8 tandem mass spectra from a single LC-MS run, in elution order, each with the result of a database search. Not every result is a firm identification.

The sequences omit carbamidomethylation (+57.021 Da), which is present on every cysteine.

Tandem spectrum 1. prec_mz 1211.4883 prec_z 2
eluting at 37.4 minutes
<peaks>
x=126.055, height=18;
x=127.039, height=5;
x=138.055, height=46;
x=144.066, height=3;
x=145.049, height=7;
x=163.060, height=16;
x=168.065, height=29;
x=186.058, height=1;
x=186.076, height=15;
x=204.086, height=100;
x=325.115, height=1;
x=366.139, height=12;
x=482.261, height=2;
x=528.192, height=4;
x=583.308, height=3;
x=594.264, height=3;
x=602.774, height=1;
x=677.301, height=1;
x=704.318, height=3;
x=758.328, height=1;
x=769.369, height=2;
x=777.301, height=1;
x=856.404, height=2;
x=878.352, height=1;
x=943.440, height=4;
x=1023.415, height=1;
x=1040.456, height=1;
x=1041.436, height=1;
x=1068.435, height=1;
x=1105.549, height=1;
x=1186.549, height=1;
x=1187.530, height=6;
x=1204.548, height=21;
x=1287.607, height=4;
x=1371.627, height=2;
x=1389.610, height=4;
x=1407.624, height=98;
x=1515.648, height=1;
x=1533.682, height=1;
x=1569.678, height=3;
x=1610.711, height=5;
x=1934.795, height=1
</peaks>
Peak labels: 138.06 -> ox HexNAc fragment, 144.07 -> ox HexNAc fragment, 168.07 -> ox HexNAc-2H2O, 186.08 -> ox HexNAc-H2O, 204.09 -> ox HexNAc, 366.14 -> ox HexHexNAc, 482.26 -> y4, 528.19 -> ox Hex2HexNAc, 583.31 -> y5, 602.77 -> Y0++, 704.32 -> Y1++, 769.37 -> y7, 777.30 -> b8-NH3, 856.40 -> y8, 878.35 -> b9-NH3, 943.44 -> y9, 1040.46 -> y10-NH3, 1204.55 -> Y0, 1407.62 -> Y1, 1610.71 -> Y2, 1934.80 -> Y4
Suggested sequence: FN[Glycan:HexNAc2Hex5]SSGETATYK picked at isotope +1 (prob. 0.90)
Calculated mass: 2419.9636 Da
Backbone bonds with an ion: 5 of 10
Order not shown by the fragments: F1-N2, G5-E6, A8-K11

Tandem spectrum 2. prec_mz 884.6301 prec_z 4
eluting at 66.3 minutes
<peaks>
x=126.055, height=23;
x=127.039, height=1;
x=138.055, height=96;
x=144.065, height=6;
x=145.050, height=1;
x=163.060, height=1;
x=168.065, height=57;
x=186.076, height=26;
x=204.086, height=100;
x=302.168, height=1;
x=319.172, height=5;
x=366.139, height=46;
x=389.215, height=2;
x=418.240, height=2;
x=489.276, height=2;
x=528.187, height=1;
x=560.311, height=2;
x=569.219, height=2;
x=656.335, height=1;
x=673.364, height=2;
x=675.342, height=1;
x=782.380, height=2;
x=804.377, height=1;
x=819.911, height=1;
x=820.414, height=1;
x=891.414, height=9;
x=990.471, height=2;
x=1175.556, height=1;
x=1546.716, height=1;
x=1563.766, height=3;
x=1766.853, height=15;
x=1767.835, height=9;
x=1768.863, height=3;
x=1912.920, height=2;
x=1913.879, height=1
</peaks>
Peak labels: 138.06 -> ox HexNAc fragment, 144.07 -> ox HexNAc fragment, 168.07 -> ox HexNAc-2H2O, 186.08 -> ox HexNAc-H2O, 204.09 -> ox HexNAc, 319.17 -> y3, 366.14 -> ox HexHexNAc, 389.22 -> b3, 418.24 -> y4, 489.28 -> y5, 528.19 -> ox Hex2HexNAc, 560.31 -> y6, 656.34 -> b6-NH3, 673.36 -> b6, 675.34 -> y7, 782.38 -> Y0++, 804.38 -> y8, 891.41 -> y9, 990.47 -> y10, 1175.56 -> y12, 1563.77 -> Y0, 1766.85 -> Y1, 1912.92 -> Y1+Fuc
Suggested sequence: IFQAN[Glycan:HexNAc5Hex5Fuc1]VSEDAAVGSR (prob. 0.90)
Calculated mass: 3534.4878 Da
Precursor mass error: +1.0 ppm
Backbone bonds with an ion: 9 of 14
Order not shown by the fragments: I1-Q3, A4-N5, G13-R15

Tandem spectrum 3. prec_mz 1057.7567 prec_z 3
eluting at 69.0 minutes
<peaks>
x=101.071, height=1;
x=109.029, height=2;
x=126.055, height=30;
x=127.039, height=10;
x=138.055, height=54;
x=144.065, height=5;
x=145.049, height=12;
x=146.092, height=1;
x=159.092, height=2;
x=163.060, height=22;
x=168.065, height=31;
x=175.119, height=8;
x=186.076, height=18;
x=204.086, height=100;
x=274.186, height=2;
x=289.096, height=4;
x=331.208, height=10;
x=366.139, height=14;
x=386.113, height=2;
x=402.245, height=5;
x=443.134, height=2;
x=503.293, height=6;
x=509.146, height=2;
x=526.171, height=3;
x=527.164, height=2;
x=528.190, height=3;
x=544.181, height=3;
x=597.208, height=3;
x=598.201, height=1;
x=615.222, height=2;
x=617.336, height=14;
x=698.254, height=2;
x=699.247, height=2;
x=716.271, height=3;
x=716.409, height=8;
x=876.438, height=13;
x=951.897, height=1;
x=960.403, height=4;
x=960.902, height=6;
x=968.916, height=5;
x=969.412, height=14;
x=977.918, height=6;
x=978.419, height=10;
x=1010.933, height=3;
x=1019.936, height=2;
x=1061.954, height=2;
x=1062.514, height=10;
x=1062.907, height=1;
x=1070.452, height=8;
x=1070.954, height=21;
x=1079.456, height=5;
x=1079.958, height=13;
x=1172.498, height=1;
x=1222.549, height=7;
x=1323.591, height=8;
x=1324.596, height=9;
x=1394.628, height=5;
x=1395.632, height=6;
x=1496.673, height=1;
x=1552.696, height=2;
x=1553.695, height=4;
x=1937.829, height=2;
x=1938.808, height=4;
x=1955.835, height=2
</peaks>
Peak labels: 101.07 -> a1, 138.06 -> ox HexNAc fragment, 144.07 -> ox HexNAc fragment, 159.09 -> W immonium, 168.07 -> ox HexNAc-2H2O, 175.12 -> y1, 186.08 -> ox HexNAc-H2O, 204.09 -> ox HexNAc, 274.19 -> y2, 289.10 -> b2, 331.21 -> y3, 366.14 -> ox HexHexNAc, 386.11 -> b3-NH3, 402.25 -> y4, 443.13 -> b4-NH3, 503.29 -> y5, 528.19 -> ox Hex2HexNAc, 544.18 -> b5-NH3, 615.22 -> b6-NH3, 617.34 -> y6, 716.27 -> b7-NH3, 716.41 -> y7, 876.44 -> y8, 977.92 -> Y0++, 978.42 -> Y0++ isotope, 1062.51 -> y9, 1079.46 -> Y1++, 1079.96 -> Y1++ isotope, 1222.55 -> y10, 1323.59 -> y11, 1324.60 -> y11 isotope, 1394.63 -> y12, 1395.63 -> y12 isotope, 1552.70 -> y14, 1553.70 -> y14 isotope
Suggested sequence: QCN[Glycan:HexNAc2Hex5]GTATCWCVNTAGVR (prob. 0.90)
Calculated mass: 3170.2473 Da
Precursor mass error: +0.3 ppm
Backbone bonds with an ion: 14 of 16
Order not shown by the fragments: Q1-C2, G4-T5

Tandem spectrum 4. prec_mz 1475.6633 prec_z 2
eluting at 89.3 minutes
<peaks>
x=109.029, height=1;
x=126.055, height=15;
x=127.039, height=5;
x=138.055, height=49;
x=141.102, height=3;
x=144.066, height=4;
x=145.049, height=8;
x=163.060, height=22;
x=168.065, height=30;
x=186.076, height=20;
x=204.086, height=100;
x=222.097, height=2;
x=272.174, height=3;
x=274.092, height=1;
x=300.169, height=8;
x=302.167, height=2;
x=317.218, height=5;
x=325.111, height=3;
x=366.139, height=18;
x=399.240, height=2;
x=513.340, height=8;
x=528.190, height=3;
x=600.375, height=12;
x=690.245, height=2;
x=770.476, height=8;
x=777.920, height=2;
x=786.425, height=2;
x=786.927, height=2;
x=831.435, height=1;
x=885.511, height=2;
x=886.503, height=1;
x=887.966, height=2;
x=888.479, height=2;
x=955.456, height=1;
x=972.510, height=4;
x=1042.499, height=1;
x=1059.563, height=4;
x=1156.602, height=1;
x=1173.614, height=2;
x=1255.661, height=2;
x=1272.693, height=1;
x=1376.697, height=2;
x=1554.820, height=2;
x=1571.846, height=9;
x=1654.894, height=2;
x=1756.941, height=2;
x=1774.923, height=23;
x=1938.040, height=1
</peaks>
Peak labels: 138.06 -> ox HexNAc fragment, 144.07 -> ox HexNAc fragment, 168.07 -> ox HexNAc-2H2O, 186.08 -> ox HexNAc-H2O, 204.09 -> ox HexNAc, 272.17 -> a2, 300.17 -> b2, 317.22 -> y3, 366.14 -> ox HexHexNAc, 399.24 -> b3, 513.34 -> y5, 528.19 -> ox Hex2HexNAc, 600.38 -> y6, 770.48 -> y8, 786.43 -> Y0++, 786.93 -> Y0++ isotope, 885.51 -> y9, 887.97 -> Y1++, 955.46 -> b9-NH3, 1042.50 -> b10-NH3, 1059.56 -> y11, 1156.60 -> y12-NH3, 1173.61 -> y12, 1255.66 -> y13-NH3, 1272.69 -> y13, 1571.85 -> Y0, 1774.92 -> Y1
Suggested sequence: IWVN[Glycan:HexNAc2Hex6]SSDGISPVIGK (prob. 0.90)
Calculated mass: 2949.3112 Da
Precursor mass error: +0.3 ppm
Backbone bonds with an ion: 8 of 14
Order not shown by the fragments: I1-W2, G8-I9, P11-V12, I13-K15

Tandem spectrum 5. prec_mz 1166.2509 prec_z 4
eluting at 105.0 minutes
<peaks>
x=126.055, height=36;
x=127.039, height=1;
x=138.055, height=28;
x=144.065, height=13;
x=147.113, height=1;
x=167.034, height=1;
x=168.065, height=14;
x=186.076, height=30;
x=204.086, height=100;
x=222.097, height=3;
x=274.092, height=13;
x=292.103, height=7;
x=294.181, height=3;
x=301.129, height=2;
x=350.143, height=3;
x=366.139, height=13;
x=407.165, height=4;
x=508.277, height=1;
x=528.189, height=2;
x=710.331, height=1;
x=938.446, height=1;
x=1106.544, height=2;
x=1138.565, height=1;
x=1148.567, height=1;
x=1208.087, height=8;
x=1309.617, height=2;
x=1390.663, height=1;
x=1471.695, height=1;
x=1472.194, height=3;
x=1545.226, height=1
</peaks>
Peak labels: 138.06 -> ox HexNAc fragment, 144.07 -> ox HexNAc fragment, 147.11 -> y1, 168.07 -> ox HexNAc-2H2O, 186.08 -> ox HexNAc-H2O, 204.09 -> ox HexNAc, 274.09 -> ox NeuAc-H2O, 292.10 -> ox NeuAc, 294.18 -> y2, 366.14 -> ox HexHexNAc, 508.28 -> y4, 528.19 -> ox Hex2HexNAc, 710.33 -> y6, 938.45 -> y8, 1106.54 -> Y0++, 1138.57 -> y10, 1208.09 -> Y1++, 1309.62 -> Y2++, 1390.66 -> Y3++
Suggested sequence: KQDSPQYN[Glycan:HexNAc6Hex4NeuAc2]LSIEVSDVDFK picked at isotope +1 (prob. 0.90)
Calculated mass: 4659.9479 Da
Backbone bonds with an ion: 6 of 18
Order not shown by the fragments: K1-L9, S10-I11, E12-V13, S14-D15, V16-D17

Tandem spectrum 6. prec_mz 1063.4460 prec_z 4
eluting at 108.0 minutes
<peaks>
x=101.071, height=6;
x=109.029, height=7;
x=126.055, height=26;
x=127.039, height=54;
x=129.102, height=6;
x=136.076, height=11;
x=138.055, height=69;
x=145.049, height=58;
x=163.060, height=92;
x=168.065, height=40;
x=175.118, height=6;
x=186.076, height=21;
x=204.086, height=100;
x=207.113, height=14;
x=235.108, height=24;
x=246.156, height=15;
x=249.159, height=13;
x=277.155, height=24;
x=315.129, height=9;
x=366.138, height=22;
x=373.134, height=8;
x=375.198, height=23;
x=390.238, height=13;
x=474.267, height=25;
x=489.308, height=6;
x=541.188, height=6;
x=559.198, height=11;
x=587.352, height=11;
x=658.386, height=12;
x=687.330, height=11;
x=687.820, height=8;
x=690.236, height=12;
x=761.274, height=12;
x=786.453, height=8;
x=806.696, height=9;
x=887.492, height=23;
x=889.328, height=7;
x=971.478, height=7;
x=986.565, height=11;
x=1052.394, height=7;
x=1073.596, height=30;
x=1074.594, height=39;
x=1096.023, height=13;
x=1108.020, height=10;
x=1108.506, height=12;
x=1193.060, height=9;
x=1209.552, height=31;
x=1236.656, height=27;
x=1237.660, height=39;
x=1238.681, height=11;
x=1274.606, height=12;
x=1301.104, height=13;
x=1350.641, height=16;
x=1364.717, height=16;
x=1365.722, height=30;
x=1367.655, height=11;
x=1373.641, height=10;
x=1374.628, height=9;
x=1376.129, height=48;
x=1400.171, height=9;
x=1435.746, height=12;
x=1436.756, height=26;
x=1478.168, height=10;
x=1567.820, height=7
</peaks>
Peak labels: nothing assigned
Suggested sequence: no peptide assigned

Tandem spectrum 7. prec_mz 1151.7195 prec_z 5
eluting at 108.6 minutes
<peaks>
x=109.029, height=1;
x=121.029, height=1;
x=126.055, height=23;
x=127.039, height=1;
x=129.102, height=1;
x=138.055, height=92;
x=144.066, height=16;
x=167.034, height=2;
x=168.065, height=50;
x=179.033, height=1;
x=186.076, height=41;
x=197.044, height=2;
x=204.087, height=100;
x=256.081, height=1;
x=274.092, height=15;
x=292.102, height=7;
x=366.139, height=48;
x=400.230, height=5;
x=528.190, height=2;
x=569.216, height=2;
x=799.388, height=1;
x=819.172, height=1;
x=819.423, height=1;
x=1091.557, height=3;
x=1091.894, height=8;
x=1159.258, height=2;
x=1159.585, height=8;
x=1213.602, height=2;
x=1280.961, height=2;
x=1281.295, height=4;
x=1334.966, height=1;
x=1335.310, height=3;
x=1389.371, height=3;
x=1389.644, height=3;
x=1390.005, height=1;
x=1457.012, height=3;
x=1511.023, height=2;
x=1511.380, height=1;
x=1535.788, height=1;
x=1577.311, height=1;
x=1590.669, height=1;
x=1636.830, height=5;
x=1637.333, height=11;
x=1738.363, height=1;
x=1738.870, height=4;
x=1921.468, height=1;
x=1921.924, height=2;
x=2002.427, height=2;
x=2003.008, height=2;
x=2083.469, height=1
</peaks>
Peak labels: nothing assigned
Suggested sequence: none found

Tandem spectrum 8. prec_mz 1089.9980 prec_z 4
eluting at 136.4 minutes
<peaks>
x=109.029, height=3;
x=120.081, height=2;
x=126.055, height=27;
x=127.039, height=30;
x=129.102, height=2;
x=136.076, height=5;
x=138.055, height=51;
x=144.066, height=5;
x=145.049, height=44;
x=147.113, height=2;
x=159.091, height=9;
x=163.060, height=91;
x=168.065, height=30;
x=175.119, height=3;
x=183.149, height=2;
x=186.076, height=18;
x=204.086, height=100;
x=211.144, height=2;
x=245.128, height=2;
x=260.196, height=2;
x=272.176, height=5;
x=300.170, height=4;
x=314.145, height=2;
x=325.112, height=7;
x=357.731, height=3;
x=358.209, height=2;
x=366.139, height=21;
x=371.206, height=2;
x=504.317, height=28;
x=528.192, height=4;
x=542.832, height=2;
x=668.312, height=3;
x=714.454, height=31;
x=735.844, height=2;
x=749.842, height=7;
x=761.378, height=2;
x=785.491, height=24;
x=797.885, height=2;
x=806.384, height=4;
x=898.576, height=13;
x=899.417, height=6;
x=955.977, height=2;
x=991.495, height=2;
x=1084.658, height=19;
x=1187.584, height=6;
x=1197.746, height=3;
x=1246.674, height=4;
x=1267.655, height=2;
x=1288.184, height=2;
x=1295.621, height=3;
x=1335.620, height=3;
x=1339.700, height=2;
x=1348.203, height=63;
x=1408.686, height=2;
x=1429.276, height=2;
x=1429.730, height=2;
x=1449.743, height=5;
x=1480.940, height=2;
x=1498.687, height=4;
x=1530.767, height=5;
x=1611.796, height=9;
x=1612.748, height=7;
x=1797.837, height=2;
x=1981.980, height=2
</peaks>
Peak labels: 120.08 -> F immonium, 129.10 -> y1-H2O, 136.08 -> Y immonium, 138.06 -> ox HexNAc fragment, 144.07 -> ox HexNAc fragment, 147.11 -> y1, 159.09 -> W immonium, 168.07 -> ox HexNAc-2H2O, 183.15 -> int. PI-CO, 186.08 -> ox HexNAc-H2O, 204.09 -> ox HexNAc, 211.14 -> int. PI, 245.13 -> int. PF, 260.20 -> y2, 272.18 -> int. IW-CO, 300.17 -> int. IW, 357.73 -> y6++, 358.21 -> int. IPF, 366.14 -> ox HexHexNAc, 371.21 -> int. WIA, 504.32 -> y4, 528.19 -> ox Hex2HexNAc, 542.83 -> y9++, 714.45 -> y6, 785.49 -> y7, 797.89 -> b13++, 898.58 -> y8, 1084.66 -> y9, 1197.75 -> y10, 1246.67 -> Y0++, 1348.20 -> Y1++, 1408.69 -> b12, 1449.74 -> Y2++, 1530.77 -> Y3++, 1611.80 -> Y4++
Suggested sequence: SN[Glycan:HexNAc2Hex9]VTRPSEFNYIWIAPIPFLK (prob. 0.90)
Calculated mass: 4355.9605 Da
Precursor mass error: +0.5 ppm
Backbone bonds with an ion: 8 of 20
Order not shown by the fragments: S1-Y11, P16-I17, P18-F19

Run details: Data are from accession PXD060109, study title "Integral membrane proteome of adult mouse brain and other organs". The sample was prepared from Mus musculus. Sample details: genotype: wild type; material: intestine; extract: integral membrane fraction (carbonate-extracted); time: adult. Proteolysis: trypsin.